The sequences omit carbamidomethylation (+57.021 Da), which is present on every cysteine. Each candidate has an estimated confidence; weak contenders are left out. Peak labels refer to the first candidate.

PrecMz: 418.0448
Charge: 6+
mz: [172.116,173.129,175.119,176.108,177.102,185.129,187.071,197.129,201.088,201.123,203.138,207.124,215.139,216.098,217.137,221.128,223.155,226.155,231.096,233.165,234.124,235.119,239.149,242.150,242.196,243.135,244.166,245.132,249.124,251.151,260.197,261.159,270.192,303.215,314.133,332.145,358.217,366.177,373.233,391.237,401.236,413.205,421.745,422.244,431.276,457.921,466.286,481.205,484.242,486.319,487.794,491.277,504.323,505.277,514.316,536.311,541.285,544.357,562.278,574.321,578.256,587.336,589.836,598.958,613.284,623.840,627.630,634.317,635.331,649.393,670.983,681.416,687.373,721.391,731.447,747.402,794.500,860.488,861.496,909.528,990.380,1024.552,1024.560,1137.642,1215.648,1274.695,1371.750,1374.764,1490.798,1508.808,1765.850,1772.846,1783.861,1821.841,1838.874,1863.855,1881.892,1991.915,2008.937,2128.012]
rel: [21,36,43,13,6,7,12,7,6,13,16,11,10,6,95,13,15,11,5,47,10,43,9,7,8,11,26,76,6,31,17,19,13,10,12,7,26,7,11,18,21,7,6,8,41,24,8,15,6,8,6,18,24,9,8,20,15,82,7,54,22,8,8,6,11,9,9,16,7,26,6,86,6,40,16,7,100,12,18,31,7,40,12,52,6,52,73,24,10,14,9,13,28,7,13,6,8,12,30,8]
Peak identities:
175.12	y1 +R
303.22	y2 +K
431.28	y3 +Q
544.36	y4 +L
681.42	y5 +H
794.50	y6 +L
909.53	y7 +D
1024.55	y8 +D
1137.64	y9 +I
1274.70	y10 +H
1371.75	y11 +P
457.92	y11^3
1508.81	y12 +H
1783.86	y14 +CD
245.13	b2 +IM
358.22	b3 +L
1490.80	y12-18
1765.85	y14-18
2128.01	y17-18
217.14	a2
207.12	int. HP-28
216.10	int. TN
221.13	int. FT-28
223.16	int. HI-28
233.17	int. LF-28
235.12	int. HP
242.15	int. LQ
249.12	int. FT
251.15	int. HI
261.16	int. LF
366.18	int. HID
481.21	int. HIDD
578.26	int. PHIDD
First choice: IMLFTNCDHPHIDDLHLQKR
Confidence: 99%
Close rivals: n/a
PTMs: only the fixed ones
Formula: C109H171N33O31S2
Theoretical neutral mass: 2502.2260 Da
Error: -0.3 ppm
Matched intensity: 57%
Backbone bonds with an ion: 15 of 19
Source protein: DNA helicase (NEMVEDRAFT_v1g238226, A7RH48)
Location: 163-182
Neutral mass: 2502.225 Da

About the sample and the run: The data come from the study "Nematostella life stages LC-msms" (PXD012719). Taxon: Nematostella vectensis. Cleaved with trypsin. Instrument of acquisition: Q Exactive. These are deconvoluted peaks, so an ion of higher charge, the precursor included, can appear at its 1+ m/z.